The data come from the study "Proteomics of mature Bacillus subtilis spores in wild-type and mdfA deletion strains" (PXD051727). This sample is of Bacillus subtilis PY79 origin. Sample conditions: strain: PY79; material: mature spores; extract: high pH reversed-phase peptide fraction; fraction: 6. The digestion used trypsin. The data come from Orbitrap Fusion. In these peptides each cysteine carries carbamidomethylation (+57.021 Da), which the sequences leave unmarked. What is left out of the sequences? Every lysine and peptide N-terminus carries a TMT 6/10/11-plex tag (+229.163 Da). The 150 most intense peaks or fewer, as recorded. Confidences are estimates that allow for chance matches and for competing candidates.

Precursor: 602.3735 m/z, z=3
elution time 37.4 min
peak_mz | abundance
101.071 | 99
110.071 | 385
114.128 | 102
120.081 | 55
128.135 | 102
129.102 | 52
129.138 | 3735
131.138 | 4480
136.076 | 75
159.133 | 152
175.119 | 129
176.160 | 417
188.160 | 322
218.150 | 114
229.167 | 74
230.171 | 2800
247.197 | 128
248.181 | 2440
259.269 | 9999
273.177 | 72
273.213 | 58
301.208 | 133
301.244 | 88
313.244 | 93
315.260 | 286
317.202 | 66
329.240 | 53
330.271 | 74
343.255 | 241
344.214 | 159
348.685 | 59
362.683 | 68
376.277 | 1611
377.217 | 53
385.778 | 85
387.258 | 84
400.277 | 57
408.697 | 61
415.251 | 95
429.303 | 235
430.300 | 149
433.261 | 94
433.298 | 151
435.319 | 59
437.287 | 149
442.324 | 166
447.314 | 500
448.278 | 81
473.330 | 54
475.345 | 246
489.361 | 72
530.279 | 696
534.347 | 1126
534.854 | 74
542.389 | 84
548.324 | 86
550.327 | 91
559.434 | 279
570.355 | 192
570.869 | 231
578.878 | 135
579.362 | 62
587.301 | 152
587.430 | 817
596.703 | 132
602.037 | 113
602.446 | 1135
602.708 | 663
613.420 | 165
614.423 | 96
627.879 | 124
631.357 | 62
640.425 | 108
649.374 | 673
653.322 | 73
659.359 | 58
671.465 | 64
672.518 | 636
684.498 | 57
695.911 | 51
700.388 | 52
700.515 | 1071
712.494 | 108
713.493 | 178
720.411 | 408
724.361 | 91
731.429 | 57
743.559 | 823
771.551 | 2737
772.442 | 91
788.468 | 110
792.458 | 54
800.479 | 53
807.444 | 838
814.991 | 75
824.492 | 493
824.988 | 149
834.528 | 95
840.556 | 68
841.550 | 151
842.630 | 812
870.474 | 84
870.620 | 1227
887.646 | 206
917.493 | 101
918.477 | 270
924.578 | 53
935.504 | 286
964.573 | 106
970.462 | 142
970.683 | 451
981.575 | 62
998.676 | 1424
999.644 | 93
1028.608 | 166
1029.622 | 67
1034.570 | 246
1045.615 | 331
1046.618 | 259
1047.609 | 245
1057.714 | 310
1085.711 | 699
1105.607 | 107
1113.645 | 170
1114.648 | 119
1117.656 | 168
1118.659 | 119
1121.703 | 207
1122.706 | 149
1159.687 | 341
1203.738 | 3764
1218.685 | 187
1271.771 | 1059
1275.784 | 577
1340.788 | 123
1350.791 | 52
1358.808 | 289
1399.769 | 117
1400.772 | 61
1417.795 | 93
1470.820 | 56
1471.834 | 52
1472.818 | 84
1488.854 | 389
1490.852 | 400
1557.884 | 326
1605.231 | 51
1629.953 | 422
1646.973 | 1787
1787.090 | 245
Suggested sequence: KLAVQSADSAK
Est. probability: 0.99
Error: -2.2 ppm; Matched intensity: 47%; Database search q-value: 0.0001; Neutral mass: 1804.099 Da
Marked peaks: 376.28 -> y(1) +K, 447.31 -> y(2) +A, 534.35 -> y(3) +S, 649.37 -> y(4) +D, 720.41 -> y(5) +A, 807.44 -> y(6) +S, 935.50 -> y(7) +Q, 1034.57 -> y(8) +V, 1105.61 -> y(9) +A, 1218.69 -> y(10) +L, 587.43 -> b(1) +K, 700.52 -> b(2) +L, 771.55 -> b(3) +A, 870.62 -> b(4) +V, 998.68 -> b(5) +Q, 1085.71 -> b(6) +S, 578.88 -> b(7) 2+ +A, 1271.77 -> b(8) +D, 1358.81 -> b(9) +S, 429.30 -> y(2)-H2O, 631.36 -> y(4)-H2O, 917.49 -> y(7)-H2O, 918.48 -> y(7)-NH3, 627.88 -> b(8)-NH3 2+, 1340.79 -> b(9)-H2O, 559.43 -> a(1), 672.52 -> a(2), 743.56 -> a(3), 842.63 -> a(4), 970.68 -> a(5), 1057.71 -> a(6), 596.70 -> precursor-NH3 3+, 101.07 -> Q immonium, 230.17 -> whole tag, 128.14 -> reporter, 129.14 -> reporter, 131.14 -> reporter